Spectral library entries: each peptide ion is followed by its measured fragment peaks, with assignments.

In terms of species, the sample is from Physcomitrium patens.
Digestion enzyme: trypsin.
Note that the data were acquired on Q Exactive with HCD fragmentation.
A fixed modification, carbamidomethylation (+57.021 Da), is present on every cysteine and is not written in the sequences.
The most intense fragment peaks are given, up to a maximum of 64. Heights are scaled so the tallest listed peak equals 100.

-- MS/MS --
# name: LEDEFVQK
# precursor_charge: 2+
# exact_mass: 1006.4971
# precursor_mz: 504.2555
- 102.056[33] <imm(E)>
- 110.072[13]
- 120.081[74] <imm(F)>
- 121.078[67]
- 129.103[25] <y1-H2O+>
- 131.096[13]
- 136.076[22]
- 137.073[19]
- 147.076[12]
- 147.112[20] <y1+>
- 149.108[11]
- 159.092[23]
- 171.113[11]
- 173.092[17]
- 175.121[60]
- 185.056[24]
- 185.129[15]
- 187.072[13]
- 197.129[11]
- 201.087[16]
- 201.124[14]
- 203.102[33]
- 203.119[12]
- 205.097[29]
- 213.050[17]
- 215.139[100] <a2+>
- 217.133[24]
- 219.150[14]
- 223.086[14]
- 230.077[41]
- 243.133[35] <b2+>
- 244.129[24]
- 245.077[23]
- 257.160[21] <y2-H2O+>
- 258.108[40]
- 258.144[27] <y2-NH3+>
- 275.170[25] <y2+>
- 277.099[12]
- 278.097[29]
- 316.130[16]
- 334.138[36]
- 357.177[26]
- 359.122[13]
- 359.167[17]
- 374.239[13] <y3+>
- 387.165[13]
- 388.186[11]
- 392.146[21] <int DEF>
- 405.177[35]
- 459.223[13]
- 462.266[62]
- 482.167[14]
- 500.173[16]
- 521.310[15] <y4+>
- 613.260[12]
- 632.332[12] <y5-H2O+>
- 648.346[40]
- 657.268[16]
- 765.381[64] <y6+>
- 777.389[24]
- 805.331[16]
- 806.438[14]
- 876.404[11] <y7-H2O+>
- 894.420[43] <y7+>
Confidence: 99%

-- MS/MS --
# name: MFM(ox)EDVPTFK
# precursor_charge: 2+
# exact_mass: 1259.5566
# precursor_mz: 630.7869
- 104.053[21] <imm(M)>
- 120.081[72] <imm(F)>
- 121.078[10]
- 129.103[13] <y1-H2O+>
- 132.181[10]
- 147.113[11] <y1+>
- 153.678[9]
- 171.112[10]
- 189.103[13]
- 206.099[27]
- 214.085[19]
- 251.122[100] <a2+>
- 266.732[9]
- 277.086[9] <int M(ox)E>
- 279.116[9] <b2+>
- 283.146[10]
- 294.182[17] <y2+>
- 300.170[9]
- 328.129[9]
- 392.110[9] <int M(ox)ED>
- 412.256[9]
- 451.163[10]
- 459.732[16]
- 492.222[9]
- 492.282[76] <y4+>
- 582.924[9]
- 591.344[18] <y5+>
- 706.375[16] <y6+>
- 754.345[13]
- 835.416[27] <y7+>
- 918.453[25] <y8-CH4SO+>
- 982.450[25] <y8+>
Confidence: 99%

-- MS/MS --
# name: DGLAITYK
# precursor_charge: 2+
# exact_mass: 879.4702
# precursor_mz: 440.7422
- 101.071[7]
- 120.081[47]
- 121.077[35]
- 126.780[6]
- 127.050[11]
- 129.102[29] <y1-H2O+>
- 130.065[6]
- 130.086[15] <y1-NH3+>
- 131.096[11]
- 136.076[30] <imm(Y)>
- 137.072[9]
- 143.118[16]
- 145.061[26] <a2+>
- 147.113[48] <y1+>
- 150.294[6]
- 157.134[27] <int LA-CO>
- 159.091[8]
- 170.060[6]
- 173.056[31] <b2+>
- 175.119[5]
- 185.128[23] <int LA>
- 215.138[9] <int IT>
- 219.149[15]
- 237.123[15]
- 240.135[25]
- 251.101[6]
- 258.144[18] <a3+>
- 268.130[8] <b3-H2O+>
- 268.165[16] <int AIT-H2O>
- 286.139[34] <b3+>
- 286.175[20] <int AIT>
- 292.168[7] <y2-H2O+>
- 293.917[5]
- 307.165[8]
- 310.174[41] <y2+>
- 368.296[6]
- 411.224[52] <y3+>
- 431.228[12]
- 524.307[42] <y4+>
- 590.554[6]
- 595.344[100] <y5+>
- 696.380[5]
- 708.429[11] <y6+>
- 711.327[6]
Confidence: 99%

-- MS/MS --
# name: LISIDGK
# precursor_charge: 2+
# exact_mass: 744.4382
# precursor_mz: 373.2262
- 101.071[3]
- 103.053[2]
- 107.246[2]
- 120.081[4]
- 123.401[2]
- 129.066[7]
- 129.102[22] <y1-H2O+>
- 130.086[7] <y1-NH3+>
- 132.102[100]
- 139.323[2]
- 141.066[3]
- 141.102[3]
- 147.113[11] <y1+>
- 159.078[4]
- 169.097[4]
- 171.113[15]
- 173.128[22]
- 179.107[2]
- 186.124[6] <y2-H2O+>
- 188.069[3]
- 196.144[42]
- 197.112[2]
- 197.128[58]
- 199.162[4]
- 199.180[99] <a2+>
- 201.123[12]
- 203.139[15]
- 204.134[57] <y2+>
- 214.136[4]
- 214.155[47]
- 215.139[6]
- 224.139[43]
- 225.123[18]
- 227.174[12] <b2+>
- 242.150[26]
- 245.186[8]
- 260.160[4]
- 260.200[2]
- 284.197[5]
- 287.007[4]
- 301.150[8] <y3-H2O+>
- 302.151[14]
- 316.150[4] <int SID>
- 319.161[40] <y3+>
- 355.234[65]
- 398.783[2]
- 432.245[5] <y4+>
- 501.271[3] <y5-H2O+>
- 519.277[72] <y5+>
- 559.380[4]
- 614.351[4] <y6-H2O+>
- 632.364[14] <y6+>
- 752.432[2]
Confidence: 99%

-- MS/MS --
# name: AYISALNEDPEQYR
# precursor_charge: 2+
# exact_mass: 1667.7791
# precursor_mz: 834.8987
- 136.076[33] <imm(Y)>
- 183.617[9]
- 207.113[50] <a2+>
- 224.323[10]
- 233.185[10]
- 235.108[52] <b2+>
- 250.734[9]
- 314.315[9]
- 343.194[11]
- 347.331[10]
- 348.192[13] <b3+>
- 374.180[9]
- 375.163[11]
- 415.946[9]
- 417.212[14] <b4-H2O+>
- 488.248[15] <b5-H2O+>
- 506.262[14] <b5+>
- 692.338[100] <y5+>
- 807.355[18] <y6+>
- 840.070[11]
- 936.408[15] <y7+>
- 1050.451[45] <y8+>
- 1163.522[27] <y9+>
- 1164.552[15]
- 1165.538[11]
- 1234.562[16] <y10+>
- 1321.586[28] <y11+>
Confidence: 99%